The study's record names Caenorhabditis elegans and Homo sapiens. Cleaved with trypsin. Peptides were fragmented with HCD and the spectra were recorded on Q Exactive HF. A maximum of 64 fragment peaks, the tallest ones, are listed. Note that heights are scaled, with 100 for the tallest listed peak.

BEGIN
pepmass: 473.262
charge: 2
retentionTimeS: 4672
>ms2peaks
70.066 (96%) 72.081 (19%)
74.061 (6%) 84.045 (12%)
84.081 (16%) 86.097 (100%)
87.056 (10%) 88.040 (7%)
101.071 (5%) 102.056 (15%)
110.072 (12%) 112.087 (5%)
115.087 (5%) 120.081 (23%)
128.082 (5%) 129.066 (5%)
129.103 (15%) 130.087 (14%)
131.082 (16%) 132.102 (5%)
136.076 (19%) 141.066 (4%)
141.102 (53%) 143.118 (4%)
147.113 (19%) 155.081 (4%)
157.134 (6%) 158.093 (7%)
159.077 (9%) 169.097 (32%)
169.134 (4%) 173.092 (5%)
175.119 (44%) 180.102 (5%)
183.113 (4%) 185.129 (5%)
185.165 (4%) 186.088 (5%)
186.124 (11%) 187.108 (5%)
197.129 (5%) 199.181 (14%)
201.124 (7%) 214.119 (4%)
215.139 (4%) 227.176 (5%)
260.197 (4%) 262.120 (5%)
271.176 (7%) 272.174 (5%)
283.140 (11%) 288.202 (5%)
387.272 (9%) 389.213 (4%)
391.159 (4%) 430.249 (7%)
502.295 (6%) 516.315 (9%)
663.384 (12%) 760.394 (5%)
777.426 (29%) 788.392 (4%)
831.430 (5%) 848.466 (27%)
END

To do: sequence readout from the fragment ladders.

The 2+ precursor ion, m/z 473.262, has neutral mass 944.509 Da.

Series: y; read from: C-terminus; start: water plus a proton (19.018):
y1 175.119: +156.101 = R
y2 288.202: +113.083 = L/I
y3 387.272: +99.070 = V
y4 516.315: +129.043 = E
y5 663.384: +147.069 = F
y6 777.426: +114.042 = N
y7 848.466: +71.040 = A
From: last y ion; to: whole peptide (MH+); difference: 97.05 = P

b ladder as read from the N-terminus, with a proton (1.007) as the base:
b2 169.097: +168.090 = tentatively A + P, order unknown
b3 283.140: +114.043 = N

The peptide assignment is PANFEVLR, for which the calculated mass is 944.508 Da. These steps cannot tell L from I.

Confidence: high
Marked peaks:
m/z 86.097: imm L/I
m/z 70.066: imm P
m/z 141.102: a2
m/z 175.119: y1
m/z 169.097: b2
m/z 777.426: y6
m/z 848.466: y7
m/z 120.081: imm F
m/z 72.081: imm V
m/z 102.056: imm E
m/z 663.384: y5
m/z 84.045: imm E-H2O
m/z 283.140: b3
m/z 87.056: imm N
m/z 387.272: y3
m/z 516.315: y4
m/z 158.093: y1-NH3
m/z 271.176: y2-NH3
m/z 112.087: imm R-NH3
m/z 262.120: internal NF
m/z 760.394: y6-NH3
m/z 288.202: y2
m/z 186.088: internal AN
m/z 831.430: y7-NH3
m/z 389.213: y6^2
m/z 391.159: internal NFE